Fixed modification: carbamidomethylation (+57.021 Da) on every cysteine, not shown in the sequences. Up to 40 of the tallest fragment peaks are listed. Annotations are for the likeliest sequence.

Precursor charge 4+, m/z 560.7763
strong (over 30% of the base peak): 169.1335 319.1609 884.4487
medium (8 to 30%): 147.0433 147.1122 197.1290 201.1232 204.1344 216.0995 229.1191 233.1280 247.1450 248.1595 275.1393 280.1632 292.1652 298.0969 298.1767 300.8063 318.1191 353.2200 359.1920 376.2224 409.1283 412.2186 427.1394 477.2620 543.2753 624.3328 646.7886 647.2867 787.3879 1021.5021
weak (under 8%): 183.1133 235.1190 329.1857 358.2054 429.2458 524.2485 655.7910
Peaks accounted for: 147.1122 y1; 169.1335 int. PV-CO; 183.1133 int. VT-H2O; 197.1290 int. PV; 201.1232 int. VT; 229.1191 int. VE; 235.1190 int. HP; 248.1595 y2; 275.1393 b2-NH3; 280.1632 int. PVT-H2O; 292.1652 b2; 298.0969 int. CH; 298.1767 int. PVT; 358.2054 y3-H2O; 359.1920 y3-NH3; 376.2224 y3; 409.1283 int. ECH-H2O; 412.2186 int. PVTN; 427.1394 int. ECH; 477.2620 y4; 624.3328 y5; 646.7886 y10-H2O++; 647.2867 y10-NH3++; 655.7910 y10++; 787.3879 y6; 884.4487 y7; 1021.5021 y8
Likeliest peptide: YKPVTNQVECHPYFTQTK
ID confidence: firm, 99%
Also possible: none in contention
Modified residues: only the fixed ones | Molecular formula: C101H150N26O30S | Theoretical neutral mass: 2239.0732 Da | Bonds covered: 10 of 17 | Precursor neutral mass: 2239.076 Da

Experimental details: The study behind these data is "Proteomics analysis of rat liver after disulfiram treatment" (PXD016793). Species: Rattus norvegicus. Conditions of this sample: strain: Sprague-Dawley; material: liver; treatment: none (standard diet alone); dose: 0 mg/kg body weight; medium: standard diet; time: 12 weeks. Digestion: trypsin. MS2 spectra: HCD, acquired on Q Exactive.